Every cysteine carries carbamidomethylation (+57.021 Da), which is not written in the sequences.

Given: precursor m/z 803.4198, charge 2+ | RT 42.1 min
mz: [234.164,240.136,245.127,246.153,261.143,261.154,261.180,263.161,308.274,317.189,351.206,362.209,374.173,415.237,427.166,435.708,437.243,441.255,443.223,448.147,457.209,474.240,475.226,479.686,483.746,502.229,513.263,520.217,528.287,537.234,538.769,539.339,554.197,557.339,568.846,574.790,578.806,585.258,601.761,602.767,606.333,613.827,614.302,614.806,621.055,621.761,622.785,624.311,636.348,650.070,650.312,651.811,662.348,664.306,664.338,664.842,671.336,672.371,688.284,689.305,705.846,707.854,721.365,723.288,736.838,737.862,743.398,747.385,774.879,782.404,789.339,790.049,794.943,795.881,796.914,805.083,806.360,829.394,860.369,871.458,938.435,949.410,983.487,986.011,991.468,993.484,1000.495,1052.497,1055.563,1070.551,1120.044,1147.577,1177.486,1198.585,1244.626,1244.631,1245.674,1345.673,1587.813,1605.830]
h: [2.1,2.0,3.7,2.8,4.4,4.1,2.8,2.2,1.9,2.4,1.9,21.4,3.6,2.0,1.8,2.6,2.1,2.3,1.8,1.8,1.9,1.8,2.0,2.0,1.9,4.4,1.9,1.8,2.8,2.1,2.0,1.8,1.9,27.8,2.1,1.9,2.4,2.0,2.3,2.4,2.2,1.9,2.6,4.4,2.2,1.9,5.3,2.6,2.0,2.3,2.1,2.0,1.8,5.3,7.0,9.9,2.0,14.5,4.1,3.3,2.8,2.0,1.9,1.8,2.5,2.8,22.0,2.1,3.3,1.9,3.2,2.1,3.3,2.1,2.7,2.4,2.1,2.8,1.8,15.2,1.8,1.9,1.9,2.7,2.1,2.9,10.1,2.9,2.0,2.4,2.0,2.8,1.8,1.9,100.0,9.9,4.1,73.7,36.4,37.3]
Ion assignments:
| m/z | ion |
|---|---|
| 245.127 | internal-PF |
| 246.153 | y2+ |
| 362.209 | b3+ |
| 374.173 | internal-PFE |
| 441.255 | b4-H2O+ |
| 502.229 | internal-PFEQ |
| 539.339 | y5-H2O+ |
| 557.339 | y5+ |
| 606.333 | b5+ |
| 614.302 | y11-NH3++ |
| 664.338 | y12-H2O++ |
| 664.842 | y12-H2O++ isotope |
| 672.371 | y6+ |
| 737.862 | y13-H2O++ |
| 743.398 | y7+ |
| 871.458 | y8+ |
| 983.487 | y9-NH3+ |
| 1000.495 | y9+ |
| 1147.577 | y10+ |
| 1244.626 | y11+ |
| 1345.673 | y12+ |
| 1605.830 | precursor+ |
First choice: IFTPFEQADPTIAR
Certainty: secure
Chemical formula: C74H112N18O22
Mass error: +3.2 ppm
Bonds covered: 9 of 13
From protein: histidine kinase (CCNA_00760, A0A0H3C5H6)
Residues the ladder does not order: I1-F2, P10-I12, A13-R14

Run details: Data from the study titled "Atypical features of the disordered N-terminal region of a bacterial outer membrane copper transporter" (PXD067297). The sample comes from Caulobacter vibrioides NA1000. Sample conditions: strain: NA1000; medium: PYE. The sample was digested using trypsin. Run on timsTOF Pro.